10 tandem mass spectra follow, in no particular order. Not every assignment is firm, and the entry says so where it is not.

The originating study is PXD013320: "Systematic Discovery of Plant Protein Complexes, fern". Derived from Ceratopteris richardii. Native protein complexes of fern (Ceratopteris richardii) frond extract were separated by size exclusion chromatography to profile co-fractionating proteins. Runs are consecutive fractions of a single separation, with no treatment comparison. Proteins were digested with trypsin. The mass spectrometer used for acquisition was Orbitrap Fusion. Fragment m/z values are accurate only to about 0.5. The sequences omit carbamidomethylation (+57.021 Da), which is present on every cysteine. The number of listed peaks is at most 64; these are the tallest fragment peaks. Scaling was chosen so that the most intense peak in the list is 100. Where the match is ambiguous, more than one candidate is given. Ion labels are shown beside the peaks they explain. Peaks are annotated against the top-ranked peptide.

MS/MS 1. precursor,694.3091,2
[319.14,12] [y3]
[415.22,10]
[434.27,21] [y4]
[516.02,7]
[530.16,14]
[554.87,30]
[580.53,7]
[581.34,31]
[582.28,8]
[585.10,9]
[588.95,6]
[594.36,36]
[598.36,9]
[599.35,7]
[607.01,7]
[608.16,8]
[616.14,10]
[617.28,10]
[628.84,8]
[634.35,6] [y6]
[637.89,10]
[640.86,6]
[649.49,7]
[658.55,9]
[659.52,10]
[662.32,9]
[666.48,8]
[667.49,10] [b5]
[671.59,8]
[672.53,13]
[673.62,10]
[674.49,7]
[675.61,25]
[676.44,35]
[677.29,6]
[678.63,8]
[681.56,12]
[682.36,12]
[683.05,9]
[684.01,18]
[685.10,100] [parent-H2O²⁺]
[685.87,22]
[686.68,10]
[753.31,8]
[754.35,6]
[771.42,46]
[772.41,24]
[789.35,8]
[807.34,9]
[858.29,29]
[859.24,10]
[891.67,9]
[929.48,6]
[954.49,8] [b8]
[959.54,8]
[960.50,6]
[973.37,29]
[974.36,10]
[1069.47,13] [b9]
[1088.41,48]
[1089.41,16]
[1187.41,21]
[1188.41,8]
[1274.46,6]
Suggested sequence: ACFCKSSIDSGR [toss-up, 60%]; something unlisted [toss-up, 40%]

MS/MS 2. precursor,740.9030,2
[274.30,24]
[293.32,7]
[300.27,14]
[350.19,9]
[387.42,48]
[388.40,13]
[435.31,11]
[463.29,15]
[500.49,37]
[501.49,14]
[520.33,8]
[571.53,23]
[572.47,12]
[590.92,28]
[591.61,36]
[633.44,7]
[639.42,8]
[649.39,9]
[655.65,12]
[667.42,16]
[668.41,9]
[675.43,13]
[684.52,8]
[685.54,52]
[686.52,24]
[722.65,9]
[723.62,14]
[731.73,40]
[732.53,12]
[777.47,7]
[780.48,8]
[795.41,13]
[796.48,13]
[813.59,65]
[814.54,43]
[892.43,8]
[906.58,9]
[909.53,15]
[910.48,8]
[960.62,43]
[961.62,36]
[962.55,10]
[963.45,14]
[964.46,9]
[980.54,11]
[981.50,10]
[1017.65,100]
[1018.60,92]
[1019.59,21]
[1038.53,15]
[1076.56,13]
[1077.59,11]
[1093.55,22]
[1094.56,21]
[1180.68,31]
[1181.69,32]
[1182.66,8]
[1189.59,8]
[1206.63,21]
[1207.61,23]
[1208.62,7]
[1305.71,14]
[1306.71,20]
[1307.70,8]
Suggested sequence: unidentified

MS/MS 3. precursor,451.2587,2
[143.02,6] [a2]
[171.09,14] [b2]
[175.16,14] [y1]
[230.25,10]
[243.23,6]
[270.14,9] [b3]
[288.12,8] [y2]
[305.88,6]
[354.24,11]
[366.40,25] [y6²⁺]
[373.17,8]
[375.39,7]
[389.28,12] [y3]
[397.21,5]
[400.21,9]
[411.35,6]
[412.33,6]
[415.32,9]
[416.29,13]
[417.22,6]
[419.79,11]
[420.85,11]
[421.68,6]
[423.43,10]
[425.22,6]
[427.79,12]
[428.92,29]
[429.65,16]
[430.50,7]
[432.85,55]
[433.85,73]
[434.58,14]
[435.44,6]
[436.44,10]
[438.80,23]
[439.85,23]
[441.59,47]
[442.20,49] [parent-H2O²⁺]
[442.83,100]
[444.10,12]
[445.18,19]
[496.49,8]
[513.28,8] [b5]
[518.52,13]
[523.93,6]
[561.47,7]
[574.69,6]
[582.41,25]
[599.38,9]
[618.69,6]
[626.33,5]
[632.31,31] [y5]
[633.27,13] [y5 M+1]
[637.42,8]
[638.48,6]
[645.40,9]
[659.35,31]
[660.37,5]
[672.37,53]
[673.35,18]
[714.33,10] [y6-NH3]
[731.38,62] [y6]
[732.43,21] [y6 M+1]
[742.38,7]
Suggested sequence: AVVNETLR [near certain, 98%]
Modified residues: none; Elemental formula: C38H68N12O13; Precursor error: -0.0 ppm; Explained intensity: 26%

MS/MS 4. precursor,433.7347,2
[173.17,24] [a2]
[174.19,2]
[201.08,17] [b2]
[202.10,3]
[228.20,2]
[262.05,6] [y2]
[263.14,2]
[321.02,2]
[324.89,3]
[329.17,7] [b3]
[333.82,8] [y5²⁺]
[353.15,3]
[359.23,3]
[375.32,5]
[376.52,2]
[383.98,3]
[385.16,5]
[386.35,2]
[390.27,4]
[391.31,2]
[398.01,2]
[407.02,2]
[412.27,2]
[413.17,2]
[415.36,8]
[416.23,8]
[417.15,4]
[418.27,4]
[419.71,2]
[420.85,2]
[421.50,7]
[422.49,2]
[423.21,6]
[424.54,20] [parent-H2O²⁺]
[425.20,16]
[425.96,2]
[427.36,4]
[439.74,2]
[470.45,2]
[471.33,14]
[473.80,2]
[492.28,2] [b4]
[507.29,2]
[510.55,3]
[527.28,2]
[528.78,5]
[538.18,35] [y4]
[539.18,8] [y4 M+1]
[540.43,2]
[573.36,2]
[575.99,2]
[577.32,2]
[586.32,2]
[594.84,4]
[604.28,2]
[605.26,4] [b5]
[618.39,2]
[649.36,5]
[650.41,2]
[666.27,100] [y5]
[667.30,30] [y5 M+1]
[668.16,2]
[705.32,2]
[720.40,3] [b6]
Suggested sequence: SLQYLDK [very likely, 90%]
Modified residues: none; Elemental formula: C39H63N9O13; Precursor error: +0.4 ppm; Explained intensity: 60%

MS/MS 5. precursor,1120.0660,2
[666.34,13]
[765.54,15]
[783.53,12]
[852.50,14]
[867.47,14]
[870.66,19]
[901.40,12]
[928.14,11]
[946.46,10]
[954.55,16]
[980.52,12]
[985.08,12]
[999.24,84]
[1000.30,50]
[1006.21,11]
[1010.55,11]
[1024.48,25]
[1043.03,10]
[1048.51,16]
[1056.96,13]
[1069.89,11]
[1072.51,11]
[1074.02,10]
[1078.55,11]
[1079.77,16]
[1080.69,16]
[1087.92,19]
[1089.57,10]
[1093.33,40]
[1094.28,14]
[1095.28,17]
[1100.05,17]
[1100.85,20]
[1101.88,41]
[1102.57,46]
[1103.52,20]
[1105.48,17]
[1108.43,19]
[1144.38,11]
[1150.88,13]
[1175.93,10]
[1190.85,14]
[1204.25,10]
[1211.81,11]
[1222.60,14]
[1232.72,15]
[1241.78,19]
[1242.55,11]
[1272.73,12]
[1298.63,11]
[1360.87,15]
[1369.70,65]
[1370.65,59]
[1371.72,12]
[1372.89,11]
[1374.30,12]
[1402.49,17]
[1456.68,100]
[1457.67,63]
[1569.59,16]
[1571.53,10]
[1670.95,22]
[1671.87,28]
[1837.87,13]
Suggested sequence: none found

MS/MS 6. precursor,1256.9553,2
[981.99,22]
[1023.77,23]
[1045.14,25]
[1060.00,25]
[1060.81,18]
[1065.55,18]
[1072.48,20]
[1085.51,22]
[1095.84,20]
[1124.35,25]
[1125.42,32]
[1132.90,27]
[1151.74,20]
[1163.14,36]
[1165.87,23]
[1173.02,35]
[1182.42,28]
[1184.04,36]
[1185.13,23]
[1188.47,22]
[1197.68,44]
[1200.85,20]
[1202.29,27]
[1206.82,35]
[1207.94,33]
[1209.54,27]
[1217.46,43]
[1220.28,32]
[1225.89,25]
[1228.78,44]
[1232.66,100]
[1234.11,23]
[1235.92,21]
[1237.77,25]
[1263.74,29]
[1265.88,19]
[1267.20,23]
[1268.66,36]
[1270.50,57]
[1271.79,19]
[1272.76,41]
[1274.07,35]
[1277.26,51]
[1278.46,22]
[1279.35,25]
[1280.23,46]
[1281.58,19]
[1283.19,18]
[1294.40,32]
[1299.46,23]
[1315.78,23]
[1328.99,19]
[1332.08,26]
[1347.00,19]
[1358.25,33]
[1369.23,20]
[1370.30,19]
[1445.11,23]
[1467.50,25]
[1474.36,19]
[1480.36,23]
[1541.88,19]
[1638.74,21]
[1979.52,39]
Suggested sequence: no peptide assigned

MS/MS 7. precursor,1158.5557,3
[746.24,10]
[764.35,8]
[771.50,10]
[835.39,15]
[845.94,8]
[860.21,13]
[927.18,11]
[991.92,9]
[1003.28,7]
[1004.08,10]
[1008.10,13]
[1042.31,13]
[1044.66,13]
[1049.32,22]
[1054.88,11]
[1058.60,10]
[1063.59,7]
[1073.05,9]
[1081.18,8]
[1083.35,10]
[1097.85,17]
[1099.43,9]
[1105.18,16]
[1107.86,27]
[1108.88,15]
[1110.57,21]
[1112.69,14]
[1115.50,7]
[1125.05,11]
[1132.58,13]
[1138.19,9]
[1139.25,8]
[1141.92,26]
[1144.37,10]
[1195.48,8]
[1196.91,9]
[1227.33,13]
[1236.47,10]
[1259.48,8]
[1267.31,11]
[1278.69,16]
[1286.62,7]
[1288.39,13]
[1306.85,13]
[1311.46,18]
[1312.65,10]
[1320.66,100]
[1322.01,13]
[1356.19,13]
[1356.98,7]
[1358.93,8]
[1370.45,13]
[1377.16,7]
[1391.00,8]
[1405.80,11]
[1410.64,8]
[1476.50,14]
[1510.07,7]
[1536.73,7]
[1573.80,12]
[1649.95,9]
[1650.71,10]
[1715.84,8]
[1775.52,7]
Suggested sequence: no confident match

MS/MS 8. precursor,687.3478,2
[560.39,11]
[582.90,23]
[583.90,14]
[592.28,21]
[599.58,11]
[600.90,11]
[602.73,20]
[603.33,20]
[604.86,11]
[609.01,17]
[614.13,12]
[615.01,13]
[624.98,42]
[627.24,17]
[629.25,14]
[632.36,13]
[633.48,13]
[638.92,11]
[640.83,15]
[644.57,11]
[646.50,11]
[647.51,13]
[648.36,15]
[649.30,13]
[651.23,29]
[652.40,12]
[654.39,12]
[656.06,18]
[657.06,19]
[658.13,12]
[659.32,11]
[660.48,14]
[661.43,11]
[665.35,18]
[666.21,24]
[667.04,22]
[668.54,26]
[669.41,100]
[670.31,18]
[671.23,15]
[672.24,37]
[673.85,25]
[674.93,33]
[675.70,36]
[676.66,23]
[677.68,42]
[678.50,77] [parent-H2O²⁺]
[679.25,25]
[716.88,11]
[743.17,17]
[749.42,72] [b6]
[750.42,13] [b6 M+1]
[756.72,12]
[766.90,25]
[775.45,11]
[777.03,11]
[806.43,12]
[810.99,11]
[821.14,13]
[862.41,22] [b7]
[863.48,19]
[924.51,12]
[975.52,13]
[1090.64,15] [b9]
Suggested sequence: FLQDNMLDIHK [long shot, 25%]; something unlisted [likely, 75%]

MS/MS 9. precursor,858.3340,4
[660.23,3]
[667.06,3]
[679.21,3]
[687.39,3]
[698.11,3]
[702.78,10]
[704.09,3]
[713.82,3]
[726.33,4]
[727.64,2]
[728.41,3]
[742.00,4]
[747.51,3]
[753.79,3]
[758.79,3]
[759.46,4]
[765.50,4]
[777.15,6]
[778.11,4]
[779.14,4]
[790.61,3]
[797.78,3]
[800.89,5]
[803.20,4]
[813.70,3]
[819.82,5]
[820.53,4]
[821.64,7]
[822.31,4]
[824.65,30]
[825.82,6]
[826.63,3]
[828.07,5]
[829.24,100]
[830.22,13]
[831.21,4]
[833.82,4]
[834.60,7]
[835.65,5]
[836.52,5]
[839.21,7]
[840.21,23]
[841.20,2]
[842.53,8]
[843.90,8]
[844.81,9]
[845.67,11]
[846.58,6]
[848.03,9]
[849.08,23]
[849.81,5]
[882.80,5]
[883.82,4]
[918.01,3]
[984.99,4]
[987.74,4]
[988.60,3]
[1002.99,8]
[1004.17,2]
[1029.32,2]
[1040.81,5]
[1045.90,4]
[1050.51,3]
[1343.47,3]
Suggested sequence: unidentified

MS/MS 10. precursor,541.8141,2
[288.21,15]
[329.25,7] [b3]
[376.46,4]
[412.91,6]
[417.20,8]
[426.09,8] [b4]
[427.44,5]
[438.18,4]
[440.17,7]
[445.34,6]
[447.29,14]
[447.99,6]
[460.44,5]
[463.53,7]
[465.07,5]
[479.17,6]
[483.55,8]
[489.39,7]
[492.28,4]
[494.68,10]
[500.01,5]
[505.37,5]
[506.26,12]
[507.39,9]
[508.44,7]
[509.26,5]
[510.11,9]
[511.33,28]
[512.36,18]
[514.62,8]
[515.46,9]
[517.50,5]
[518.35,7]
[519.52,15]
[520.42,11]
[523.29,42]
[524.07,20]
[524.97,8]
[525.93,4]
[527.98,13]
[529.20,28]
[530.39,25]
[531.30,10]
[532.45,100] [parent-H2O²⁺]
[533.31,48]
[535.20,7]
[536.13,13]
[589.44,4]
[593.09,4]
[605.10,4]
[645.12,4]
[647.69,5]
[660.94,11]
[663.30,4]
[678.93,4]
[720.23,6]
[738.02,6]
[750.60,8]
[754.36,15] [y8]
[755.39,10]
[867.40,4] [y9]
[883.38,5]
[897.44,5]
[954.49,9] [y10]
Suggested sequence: KSLPGEPAGVK [long shot, 35%]; something unlisted [likely, 65%]